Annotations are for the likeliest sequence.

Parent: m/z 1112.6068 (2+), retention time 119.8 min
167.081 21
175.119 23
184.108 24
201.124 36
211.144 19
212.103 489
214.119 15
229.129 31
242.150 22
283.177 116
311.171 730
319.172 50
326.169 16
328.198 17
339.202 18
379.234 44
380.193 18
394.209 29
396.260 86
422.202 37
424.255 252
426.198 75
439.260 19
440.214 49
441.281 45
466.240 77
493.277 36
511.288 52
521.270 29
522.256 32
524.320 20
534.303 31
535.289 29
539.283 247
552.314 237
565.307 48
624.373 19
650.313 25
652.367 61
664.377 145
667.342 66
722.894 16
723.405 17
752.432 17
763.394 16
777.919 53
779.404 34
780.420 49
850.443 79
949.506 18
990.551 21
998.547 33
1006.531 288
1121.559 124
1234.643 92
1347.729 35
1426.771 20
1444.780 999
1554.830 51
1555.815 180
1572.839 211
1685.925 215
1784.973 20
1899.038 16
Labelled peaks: 175.12 y1, 319.17 y3, 466.24 y4, 565.31 y5, 664.38 y6, 779.40 y7, 850.44 y8, 949.51 y9, 1006.53 y10, 1121.56 y11, 1234.64 y12, 1347.73 y13, 1444.78 y14, 722.89 y14++, 1572.84 y15, 1685.93 y16, 1899.04 y18, 998.55 y19++, 326.17 b3, 440.21 b4, 539.28 b5, 652.37 b6, 780.42 b7, 1426.77 y14-H2O, 1554.83 y15-H2O, 1555.82 y15-NH3, 777.92 y15-H2O++, 422.20 b4-H2O, 521.27 b5-H2O, 522.26 b5-NH3, 763.39 b7-NH3, 201.12 a2, 511.29 a5, 624.37 a6, 752.43 a7, 184.11 PN-CO internal, 211.14 IP internal, 212.10 PN internal, 214.12 NV internal, 242.15 IQ internal, 311.17 PNV internal, 339.20 IQP internal, 424.26 IPNV internal, 552.31 PNVIQ internal
Best hit: DIPNVIQPIIDGVADVVFGSR
Probability: 0.99
Chemical formula: C100H162N26O31
Error: +4.1 ppm
Intensity explained: 87%
Bonds covered: 18 of 20
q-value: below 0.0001
Organism: Myxococcus xanthus
Stretches of unproven order: D1-I2, G19-S20

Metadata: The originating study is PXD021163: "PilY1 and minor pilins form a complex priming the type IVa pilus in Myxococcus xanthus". Organism of origin: Myxococcus xanthus DK 1622. Sample conditions: strain: DK1622 derivative. Cleavage enzyme: trypsin. The spectra were recorded on Q Exactive.